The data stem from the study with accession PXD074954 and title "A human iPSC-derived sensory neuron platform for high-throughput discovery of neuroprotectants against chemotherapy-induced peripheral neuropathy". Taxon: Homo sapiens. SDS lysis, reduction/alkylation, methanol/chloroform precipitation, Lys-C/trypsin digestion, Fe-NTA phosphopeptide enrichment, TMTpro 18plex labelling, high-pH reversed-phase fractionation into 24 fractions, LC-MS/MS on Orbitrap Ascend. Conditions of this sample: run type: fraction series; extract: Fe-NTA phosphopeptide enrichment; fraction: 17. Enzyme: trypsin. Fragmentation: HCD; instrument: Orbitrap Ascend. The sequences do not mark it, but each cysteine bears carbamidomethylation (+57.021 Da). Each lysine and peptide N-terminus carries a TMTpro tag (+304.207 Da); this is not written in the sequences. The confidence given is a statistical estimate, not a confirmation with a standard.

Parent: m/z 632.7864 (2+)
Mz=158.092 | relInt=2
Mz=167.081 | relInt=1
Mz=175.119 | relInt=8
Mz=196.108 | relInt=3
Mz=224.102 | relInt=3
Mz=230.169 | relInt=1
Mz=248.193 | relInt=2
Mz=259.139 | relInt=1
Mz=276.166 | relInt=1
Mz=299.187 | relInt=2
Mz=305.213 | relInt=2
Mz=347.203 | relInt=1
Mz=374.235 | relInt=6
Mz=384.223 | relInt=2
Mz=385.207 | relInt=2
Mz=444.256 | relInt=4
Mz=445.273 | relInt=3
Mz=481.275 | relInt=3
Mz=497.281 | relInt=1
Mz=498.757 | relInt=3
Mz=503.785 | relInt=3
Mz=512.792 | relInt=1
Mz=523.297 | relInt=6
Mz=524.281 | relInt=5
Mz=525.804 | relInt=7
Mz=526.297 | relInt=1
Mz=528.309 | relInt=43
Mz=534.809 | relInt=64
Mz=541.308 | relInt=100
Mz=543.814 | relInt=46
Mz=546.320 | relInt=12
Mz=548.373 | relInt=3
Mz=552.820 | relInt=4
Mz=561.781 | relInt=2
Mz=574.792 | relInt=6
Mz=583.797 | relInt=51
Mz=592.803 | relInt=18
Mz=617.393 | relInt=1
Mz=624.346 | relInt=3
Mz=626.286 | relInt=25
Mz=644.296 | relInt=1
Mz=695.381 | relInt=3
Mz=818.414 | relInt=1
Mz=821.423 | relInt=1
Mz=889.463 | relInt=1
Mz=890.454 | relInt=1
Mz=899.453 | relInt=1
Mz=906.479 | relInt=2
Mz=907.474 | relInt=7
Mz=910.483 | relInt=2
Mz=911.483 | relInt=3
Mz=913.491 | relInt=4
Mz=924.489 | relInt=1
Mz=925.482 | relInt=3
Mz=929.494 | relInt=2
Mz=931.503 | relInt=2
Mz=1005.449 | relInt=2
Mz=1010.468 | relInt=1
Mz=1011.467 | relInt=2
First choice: S[Phospho]AT[Phospho]PPATR
Estimated confidence: confident
Modified residues: phosphorylation on S1 and phosphorylation on T3
Calculated mass: 1263.5586 Da
Error: -0.3 ppm
Cleavages seen: 5 of 7
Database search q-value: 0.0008
Protein match: Serine/arginine repetitive matrix protein 2 (SRRM2, Q9UQ35)
Position in protein: 2090-2097
Species: Homo sapiens
Measured neutral mass: 1263.558 Da
Annotated peaks: 541.308 y5; 583.797 p-H3PO4^2; 626.286 b3-H3PO4; 175.119 y1; 523.297 y5-H2O; 524.281 y5-NH3; 444.256 y4; 445.273 b2-H3PO4; 695.381 y7-H3PO4; 624.346 y6-H3PO4; 305.213 intact tag; 158.092 y1-NH3; 259.139 y2-NH3; 276.166 y2; 347.203 y3